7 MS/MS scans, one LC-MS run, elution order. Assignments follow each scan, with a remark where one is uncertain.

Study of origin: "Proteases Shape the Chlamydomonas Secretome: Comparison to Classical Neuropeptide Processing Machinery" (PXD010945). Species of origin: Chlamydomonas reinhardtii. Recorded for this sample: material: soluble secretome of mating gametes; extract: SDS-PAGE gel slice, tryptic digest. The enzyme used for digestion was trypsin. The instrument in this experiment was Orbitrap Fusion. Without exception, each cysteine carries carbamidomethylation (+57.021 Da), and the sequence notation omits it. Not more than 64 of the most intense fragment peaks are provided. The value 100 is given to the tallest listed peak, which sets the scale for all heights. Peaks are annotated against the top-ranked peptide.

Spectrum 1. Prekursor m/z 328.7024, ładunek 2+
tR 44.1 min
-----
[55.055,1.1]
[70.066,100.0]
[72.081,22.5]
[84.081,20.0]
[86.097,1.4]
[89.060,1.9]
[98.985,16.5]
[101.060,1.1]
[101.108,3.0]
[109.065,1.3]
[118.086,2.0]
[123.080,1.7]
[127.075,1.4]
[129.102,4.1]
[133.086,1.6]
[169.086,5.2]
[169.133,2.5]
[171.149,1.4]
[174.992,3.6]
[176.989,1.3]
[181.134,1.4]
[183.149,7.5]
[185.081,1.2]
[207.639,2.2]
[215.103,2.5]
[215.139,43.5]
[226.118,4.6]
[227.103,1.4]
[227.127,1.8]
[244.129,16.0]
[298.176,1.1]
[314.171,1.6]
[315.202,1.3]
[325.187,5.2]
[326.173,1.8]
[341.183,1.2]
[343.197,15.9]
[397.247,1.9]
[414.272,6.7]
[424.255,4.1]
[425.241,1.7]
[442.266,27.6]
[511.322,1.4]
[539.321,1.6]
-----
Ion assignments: none
Assignment: unidentified

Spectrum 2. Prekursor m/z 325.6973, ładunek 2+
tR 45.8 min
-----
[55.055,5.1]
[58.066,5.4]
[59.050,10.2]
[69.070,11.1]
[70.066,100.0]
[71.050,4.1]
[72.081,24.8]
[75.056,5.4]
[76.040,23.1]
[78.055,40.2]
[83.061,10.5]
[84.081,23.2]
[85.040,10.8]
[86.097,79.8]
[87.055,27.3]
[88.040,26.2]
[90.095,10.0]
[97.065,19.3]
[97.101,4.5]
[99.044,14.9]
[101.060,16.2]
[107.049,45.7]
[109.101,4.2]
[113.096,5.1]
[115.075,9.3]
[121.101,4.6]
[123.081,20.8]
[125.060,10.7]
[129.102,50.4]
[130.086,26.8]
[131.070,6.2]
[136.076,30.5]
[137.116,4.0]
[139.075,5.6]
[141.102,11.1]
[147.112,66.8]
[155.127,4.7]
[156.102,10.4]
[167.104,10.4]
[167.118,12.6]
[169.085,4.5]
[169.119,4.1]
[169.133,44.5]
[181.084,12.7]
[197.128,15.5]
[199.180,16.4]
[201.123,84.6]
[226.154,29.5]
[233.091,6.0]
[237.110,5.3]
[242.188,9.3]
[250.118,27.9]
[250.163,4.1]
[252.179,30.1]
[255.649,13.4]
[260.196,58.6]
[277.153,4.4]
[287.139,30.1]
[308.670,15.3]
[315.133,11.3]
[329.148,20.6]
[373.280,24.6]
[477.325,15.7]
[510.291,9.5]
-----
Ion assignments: none
Assignment: no peptide assigned

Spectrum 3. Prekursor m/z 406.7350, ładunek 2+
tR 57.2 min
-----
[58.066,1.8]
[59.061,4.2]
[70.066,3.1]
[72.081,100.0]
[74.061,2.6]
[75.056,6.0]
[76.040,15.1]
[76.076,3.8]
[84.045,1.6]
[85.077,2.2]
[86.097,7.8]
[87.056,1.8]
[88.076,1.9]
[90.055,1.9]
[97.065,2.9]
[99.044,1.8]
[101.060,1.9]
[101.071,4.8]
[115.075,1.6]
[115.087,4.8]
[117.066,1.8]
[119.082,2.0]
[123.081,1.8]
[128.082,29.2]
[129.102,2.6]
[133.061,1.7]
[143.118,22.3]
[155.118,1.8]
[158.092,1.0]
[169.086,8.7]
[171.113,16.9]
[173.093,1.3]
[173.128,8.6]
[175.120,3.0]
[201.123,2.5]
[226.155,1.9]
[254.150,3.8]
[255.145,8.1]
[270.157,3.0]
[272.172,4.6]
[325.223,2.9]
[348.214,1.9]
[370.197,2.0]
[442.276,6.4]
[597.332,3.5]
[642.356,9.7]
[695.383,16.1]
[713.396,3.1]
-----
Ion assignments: none
Assignment: not identified

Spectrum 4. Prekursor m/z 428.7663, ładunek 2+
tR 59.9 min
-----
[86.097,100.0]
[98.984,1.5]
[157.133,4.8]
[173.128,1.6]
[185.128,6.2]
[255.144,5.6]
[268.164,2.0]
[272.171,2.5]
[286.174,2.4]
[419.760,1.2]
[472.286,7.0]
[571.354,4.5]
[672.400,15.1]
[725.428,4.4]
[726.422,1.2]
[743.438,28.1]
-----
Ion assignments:
272.17: y2 +PR
743.44: y7
472.29: b5
255.14: y2-NH3
725.43: y7-H2O
726.42: y7-NH3
173.13: a2
419.76: p-H2O²⁺
157.13: internal-LA-CO
185.13: internal-LA
86.10: imm. L/I
Assignment: LSSLALPR
How sure: 0.60
Not ruled out: LATAKPGAK (prob. 0.20)
Another sequence also explains some of the peaks.

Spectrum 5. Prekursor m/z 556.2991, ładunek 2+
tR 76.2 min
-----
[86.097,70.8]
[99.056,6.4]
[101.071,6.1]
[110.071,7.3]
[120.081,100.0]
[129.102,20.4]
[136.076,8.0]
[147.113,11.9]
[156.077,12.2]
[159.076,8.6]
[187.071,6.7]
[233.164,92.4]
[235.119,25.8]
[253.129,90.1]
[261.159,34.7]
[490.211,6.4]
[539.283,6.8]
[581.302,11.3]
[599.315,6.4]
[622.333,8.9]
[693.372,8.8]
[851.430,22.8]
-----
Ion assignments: none
Assignment: unknown

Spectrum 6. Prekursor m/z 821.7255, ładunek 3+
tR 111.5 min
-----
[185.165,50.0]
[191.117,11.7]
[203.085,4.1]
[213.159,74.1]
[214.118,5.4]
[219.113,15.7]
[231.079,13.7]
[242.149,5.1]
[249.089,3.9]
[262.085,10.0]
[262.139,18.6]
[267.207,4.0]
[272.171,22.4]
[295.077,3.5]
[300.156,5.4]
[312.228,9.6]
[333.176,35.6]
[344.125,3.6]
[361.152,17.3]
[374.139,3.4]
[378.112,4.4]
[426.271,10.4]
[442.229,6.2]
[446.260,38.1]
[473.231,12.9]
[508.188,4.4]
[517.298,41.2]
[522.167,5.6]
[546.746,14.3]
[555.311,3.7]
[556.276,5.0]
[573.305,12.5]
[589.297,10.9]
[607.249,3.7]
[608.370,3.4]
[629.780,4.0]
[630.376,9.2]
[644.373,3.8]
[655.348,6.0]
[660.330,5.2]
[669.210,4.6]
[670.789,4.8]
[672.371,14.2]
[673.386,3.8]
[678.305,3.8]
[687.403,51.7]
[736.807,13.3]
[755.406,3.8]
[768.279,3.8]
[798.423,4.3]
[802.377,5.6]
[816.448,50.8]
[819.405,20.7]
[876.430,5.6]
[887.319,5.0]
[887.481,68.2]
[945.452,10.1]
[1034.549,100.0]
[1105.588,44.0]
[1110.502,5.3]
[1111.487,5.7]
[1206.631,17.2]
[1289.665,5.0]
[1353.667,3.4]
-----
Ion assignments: none
Assignment: no reliable match

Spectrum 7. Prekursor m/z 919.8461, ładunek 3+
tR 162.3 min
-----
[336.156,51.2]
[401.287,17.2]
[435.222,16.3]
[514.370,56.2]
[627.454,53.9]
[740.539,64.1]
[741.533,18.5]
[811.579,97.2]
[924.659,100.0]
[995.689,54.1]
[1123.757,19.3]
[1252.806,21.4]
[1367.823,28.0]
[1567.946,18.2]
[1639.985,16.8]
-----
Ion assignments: none
Assignment: unassigned